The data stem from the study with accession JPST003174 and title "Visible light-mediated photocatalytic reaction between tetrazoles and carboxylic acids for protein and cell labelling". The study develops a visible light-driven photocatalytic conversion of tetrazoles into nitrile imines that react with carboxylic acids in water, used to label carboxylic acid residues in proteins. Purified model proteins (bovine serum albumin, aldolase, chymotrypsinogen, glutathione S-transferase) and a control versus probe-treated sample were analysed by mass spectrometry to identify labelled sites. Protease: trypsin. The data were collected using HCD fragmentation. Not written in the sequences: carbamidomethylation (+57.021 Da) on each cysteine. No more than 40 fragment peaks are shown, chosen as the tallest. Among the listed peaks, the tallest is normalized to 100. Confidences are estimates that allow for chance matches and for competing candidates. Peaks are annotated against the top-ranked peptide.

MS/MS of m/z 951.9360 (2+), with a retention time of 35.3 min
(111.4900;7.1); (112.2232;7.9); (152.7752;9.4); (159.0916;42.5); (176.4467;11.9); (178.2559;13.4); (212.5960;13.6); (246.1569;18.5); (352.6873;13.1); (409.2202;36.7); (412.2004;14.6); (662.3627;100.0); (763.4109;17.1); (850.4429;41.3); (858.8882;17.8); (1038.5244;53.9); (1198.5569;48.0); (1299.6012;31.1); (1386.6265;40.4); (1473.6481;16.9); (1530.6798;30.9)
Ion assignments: 159.0916 -> Imm-W; 246.1569 -> y2; 409.2202 -> y3; 412.2004 -> b4-H2O; 662.3627 -> y6; 763.4109 -> y7; 850.4429 -> y8; 858.8882 -> y16 2+; 1038.5244 -> y10; 1198.5569 -> y11; 1299.6012 -> y12; 1386.6265 -> y13; 1530.6798 -> y15
Call: VSWGSSTCSTSTPGVYAR (0.99)
Modified residues: only the fixed ones; Theoretical neutral mass: 1901.8578 Da; Cleavages seen: 11 of 17; Residues whose order the peaks leave open: V1-S2, G4-S5, S9-T10, P13-V15, A17-R18